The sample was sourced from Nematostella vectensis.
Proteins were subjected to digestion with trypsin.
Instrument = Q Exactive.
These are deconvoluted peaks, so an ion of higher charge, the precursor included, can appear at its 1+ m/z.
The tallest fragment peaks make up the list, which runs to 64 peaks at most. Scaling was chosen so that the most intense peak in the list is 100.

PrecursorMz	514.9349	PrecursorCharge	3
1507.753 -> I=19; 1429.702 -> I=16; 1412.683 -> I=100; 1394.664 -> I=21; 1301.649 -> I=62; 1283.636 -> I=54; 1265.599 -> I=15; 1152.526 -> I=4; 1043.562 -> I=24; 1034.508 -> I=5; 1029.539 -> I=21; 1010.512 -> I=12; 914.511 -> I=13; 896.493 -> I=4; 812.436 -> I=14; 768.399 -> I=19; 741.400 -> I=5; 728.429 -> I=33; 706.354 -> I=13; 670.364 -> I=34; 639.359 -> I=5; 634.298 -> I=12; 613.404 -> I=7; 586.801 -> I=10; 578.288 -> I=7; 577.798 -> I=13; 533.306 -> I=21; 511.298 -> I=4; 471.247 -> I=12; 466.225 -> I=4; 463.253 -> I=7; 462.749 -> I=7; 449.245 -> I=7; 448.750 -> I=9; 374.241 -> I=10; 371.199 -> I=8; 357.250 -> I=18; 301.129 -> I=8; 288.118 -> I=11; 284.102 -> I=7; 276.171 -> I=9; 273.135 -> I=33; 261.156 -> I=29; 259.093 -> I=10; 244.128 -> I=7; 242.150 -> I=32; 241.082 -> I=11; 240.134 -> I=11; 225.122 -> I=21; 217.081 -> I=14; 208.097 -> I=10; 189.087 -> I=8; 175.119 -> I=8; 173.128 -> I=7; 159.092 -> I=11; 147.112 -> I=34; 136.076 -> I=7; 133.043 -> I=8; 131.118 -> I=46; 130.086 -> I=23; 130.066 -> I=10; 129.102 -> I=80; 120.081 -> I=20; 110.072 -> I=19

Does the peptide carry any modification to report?
Modifications to report: none.

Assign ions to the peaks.
* 110.072 = immonium H
* 120.081 = immonium F
* 129.102 = y1-H2O
* 130.086 = y1-NH3
* 147.112 = y1
* 225.122 = b2-NH3
* 241.082 = internal EE-H2O
* 242.150 = b2
* 244.128 = y2-NH3
* 259.093 = internal EE
* 261.156 = y2
* 276.171 = internal FK
* 374.241 = y3
* 448.750 = y7²⁺
* 511.298 = y4
* 577.798 = y9-H2O²⁺
* 578.288 = y9-NH3²⁺
* 586.801 = y9²⁺
* 639.359 = y5
* 706.354 = y11-H2O²⁺
* 768.399 = y6
* 896.493 = y7
* 1043.562 = y8
* 1152.526 = b9-NH3
* 1283.636 = y10-H2O
* 1301.649 = y10
* 1412.683 = y11-NH3
* 1429.702 = y11

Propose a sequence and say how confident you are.
LQEEFKEQHLNK
Estimated confidence: almost certain